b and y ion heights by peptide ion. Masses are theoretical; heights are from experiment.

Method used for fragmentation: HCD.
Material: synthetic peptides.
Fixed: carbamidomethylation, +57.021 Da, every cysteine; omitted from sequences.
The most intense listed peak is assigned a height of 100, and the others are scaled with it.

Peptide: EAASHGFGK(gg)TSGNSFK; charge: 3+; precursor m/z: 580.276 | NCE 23
147.113	8	y_1
201.087	15	b_2
272.124	3	b_3
294.181	3	y_2
370.682	8	y_7 2+
381.213	3	y_3
495.256	5	y_4
500.236	25	b_9 2+
520.262	26	y_9 2+
550.760	15	b_10 2+
552.278	32	y_5
593.796	3	y_10 2+
594.276	6	b_11 2+
622.307	14	y_11 2+
639.310	75	y_6
690.836	11	y_12 2+
700.305	11	b_7
723.324	3	b_14 2+
734.352	21	y_13 2+
740.357	100	y_7
757.326	15	b_8
769.871	76	y_14 2+
796.858	5	b_15 2+
805.390	16	y_15 2+
1039.517	3	y_9

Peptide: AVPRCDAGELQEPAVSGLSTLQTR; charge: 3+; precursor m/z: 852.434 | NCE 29
171.113	11	b_2
175.119	6	y_1
268.166	13	b_3
276.167	5	y_2
404.225	9	y_3
478.716	6	b_9 2+
517.309	8	y_4
535.258	4	b_10 2+
615.346	36	y_12 2+
618.357	14	y_5
663.809	23	b_12 2+
699.324	9	b_6
705.389	37	y_6
712.335	6	b_13 2+
747.854	8	b_14 2+
770.361	7	b_7
797.388	3	b_15 2+
818.473	13	y_7
827.383	6	b_8
875.495	47	y_8
956.425	45	b_9
962.527	100	y_9
986.503	4	y_19 2+
1061.595	34	y_10
1069.510	29	b_10
1132.632	15	y_11
1193.095	7	y_22 2+
1197.568	22	b_11
1229.685	87	y_12
1326.611	60	b_12
1358.727	13	y_13
1486.786	3	y_14
1494.701	3	b_14

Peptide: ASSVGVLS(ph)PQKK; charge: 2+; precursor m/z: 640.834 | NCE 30
147.113	39	y_1
159.076	10	b_2
246.108	11	b_3
275.208	14	y_2
345.177	10	b_4
402.198	11	b_5
468.749	18	y_8 2+
500.319	37	y_4
518.284	16	y_9 2+
561.800	28	y_10 2+
605.316	14	y_11 2+
667.317	24	y_5
780.402	29	y_6
879.470	22	y_7
936.491	100	y_8
1035.560	9	y_9
1122.592	9	y_10

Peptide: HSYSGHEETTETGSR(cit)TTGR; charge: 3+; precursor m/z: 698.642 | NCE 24
175.119	3	y_1
225.098	11	b_2
232.140	5	y_2
333.188	7	y_3
335.141	7	b_6 2+
399.662	27	b_7 2+
418.715	15	y_8 2+
434.236	24	y_4
464.183	55	b_8 2+
514.707	65	b_9 2+
565.231	32	b_10 2+
584.284	5	y_11 2+
591.321	6	y_5
629.752	100	b_11 2+
669.274	12	b_6
680.276	76	b_12 2+
708.787	19	b_13 2+
735.374	77	y_7
752.303	14	b_14 2+
798.317	4	b_7
830.845	12	b_15 2+
836.422	64	y_8
881.369	10	b_16 2+
931.893	11	b_17 2+
935.414	20	y_17 2+
965.465	22	y_9
978.930	34	y_18 2+
1066.512	19	y_10
1167.560	15	y_11
1258.497	7	b_11

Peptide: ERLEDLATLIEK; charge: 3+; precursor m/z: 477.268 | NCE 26
147.113	7	y_1
251.665	2	y_4 2+
276.155	13	y_2
302.189	8	y_5 2+
322.156	6	b_5 2+
337.708	4	y_6 2+
378.698	6	b_6 2+
389.239	31	y_3
394.250	1	y_7 2+
399.235	2	b_3
414.217	3	b_7 2+
464.740	3	b_8 2+
502.324	24	y_4
528.278	7	b_4
603.371	75	y_5
643.305	100	b_5
674.408	53	y_6
756.389	52	b_6
787.492	3	y_7
827.426	16	b_7
902.519	2	y_8
928.473	4	b_8
1041.557	2	b_9